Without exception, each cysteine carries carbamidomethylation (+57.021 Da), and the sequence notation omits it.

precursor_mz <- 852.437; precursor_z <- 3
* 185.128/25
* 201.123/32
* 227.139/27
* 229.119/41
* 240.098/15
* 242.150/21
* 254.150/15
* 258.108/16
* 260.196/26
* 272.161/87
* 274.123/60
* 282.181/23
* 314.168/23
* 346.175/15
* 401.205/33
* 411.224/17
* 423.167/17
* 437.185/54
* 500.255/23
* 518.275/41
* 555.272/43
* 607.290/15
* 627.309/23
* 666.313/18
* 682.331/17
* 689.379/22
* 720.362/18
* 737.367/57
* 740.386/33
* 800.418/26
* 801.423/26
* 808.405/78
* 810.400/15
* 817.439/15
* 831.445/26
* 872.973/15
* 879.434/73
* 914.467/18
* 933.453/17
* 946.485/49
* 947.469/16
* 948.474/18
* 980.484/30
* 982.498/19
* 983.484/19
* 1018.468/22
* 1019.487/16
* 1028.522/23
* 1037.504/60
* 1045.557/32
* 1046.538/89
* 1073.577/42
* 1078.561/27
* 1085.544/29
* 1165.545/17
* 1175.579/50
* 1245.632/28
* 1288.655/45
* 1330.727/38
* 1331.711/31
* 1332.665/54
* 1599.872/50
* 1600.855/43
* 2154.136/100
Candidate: LQGEQALNQQLSAEVEQAQETLK
Confidence: 0.99
Mods: none; Intensity explained: 19%; From protein: Ribosome-binding protein 1a (rrbp1a, B8A4D7); Location: 1228-1250; Protein's organism: Danio rerio; Precursor neutral mass: 2554.289 Da; Order taken from the database: L1-Q2, G3-A6, N8-Q9, Q10-L11, A13-E14, A18-T21, L22-K23
Interpreted peaks: b2 at 242.150, y2 at 260.196, b6 at 627.309, y6 at 689.379, b7 at 740.386, y7-NH3 at 800.418, y7-NH3 13C at 801.423, y7 at 817.439, y8 at 946.485, b9 at 982.498, y9-NH3 at 1028.522, y9 at 1045.557, y11 at 1245.632, y12 at 1332.665

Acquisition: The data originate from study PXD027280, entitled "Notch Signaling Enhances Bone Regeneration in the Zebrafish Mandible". The biological material was derived from Danio rerio. Sample conditions: material: regenerating mandible tissue. Enzyme used for proteolysis: trypsin. Run on Q Exactive HF. Fragment m/z values are singly charged equivalents where a charge could be assigned, and as recorded otherwise.